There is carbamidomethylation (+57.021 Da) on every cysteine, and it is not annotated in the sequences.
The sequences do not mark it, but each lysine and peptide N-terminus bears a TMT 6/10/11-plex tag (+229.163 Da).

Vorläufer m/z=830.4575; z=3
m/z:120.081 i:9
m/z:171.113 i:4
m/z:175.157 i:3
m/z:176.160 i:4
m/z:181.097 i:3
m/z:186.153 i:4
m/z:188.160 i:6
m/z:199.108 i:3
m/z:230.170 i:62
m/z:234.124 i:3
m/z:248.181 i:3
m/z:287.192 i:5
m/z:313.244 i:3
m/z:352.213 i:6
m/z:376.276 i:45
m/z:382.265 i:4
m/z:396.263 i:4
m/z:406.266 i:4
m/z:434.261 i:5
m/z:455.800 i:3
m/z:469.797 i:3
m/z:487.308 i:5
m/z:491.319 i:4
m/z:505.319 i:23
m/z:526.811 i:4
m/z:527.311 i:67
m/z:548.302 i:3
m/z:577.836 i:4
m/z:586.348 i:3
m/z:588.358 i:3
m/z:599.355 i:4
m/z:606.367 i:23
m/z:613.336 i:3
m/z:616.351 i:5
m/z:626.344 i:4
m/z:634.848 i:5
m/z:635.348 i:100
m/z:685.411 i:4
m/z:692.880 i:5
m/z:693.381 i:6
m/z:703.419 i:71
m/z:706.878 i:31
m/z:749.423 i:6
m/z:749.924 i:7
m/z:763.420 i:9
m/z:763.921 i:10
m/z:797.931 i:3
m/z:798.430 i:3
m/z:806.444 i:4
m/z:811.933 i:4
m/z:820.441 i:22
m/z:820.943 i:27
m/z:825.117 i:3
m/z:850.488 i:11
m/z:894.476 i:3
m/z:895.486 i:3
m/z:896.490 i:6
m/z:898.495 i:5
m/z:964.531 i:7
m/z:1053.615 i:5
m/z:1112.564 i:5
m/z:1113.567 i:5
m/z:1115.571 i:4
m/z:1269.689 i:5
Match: GFKFDTDE(+14.02)LNFPTEK
Match confidence: 90%
Also possible: none
Precursor mass error: +1.9 ppm
Bond coverage: 14 of 14
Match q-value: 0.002
Species: Mus musculus
Order not fixed by the main ion series: none
Interpreted peaks:
immonium F	120.08
internal-PT-CO	171.11
internal-PT-H2O	181.10
internal-PT	199.11
cleaved tag	230.17
b1	287.19
y4++	352.21
y1	376.28
b3++	396.26
a2	406.27
b2	434.26
b4++	469.80
y2-H2O	487.31
y2	505.32
b5++	527.31
b6++	577.84
y3-H2O	588.36
y3	606.37
b7-H2O++	626.34
b7++	635.35
y4-H2O	685.41
y4	703.42
b8++	706.88
b9++	763.42
b9++ isotope	763.92
b10-NH3++	811.93
b10++	820.44
b10++ isotope	820.94
y5	850.49
y6	964.53
b5	1053.62
b7	1269.69

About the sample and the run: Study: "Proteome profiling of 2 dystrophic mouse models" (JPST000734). The specimen is from Mus musculus. Digestion was done with trypsin. Precursors were fragmented using HCD; instrument: Q Exactive.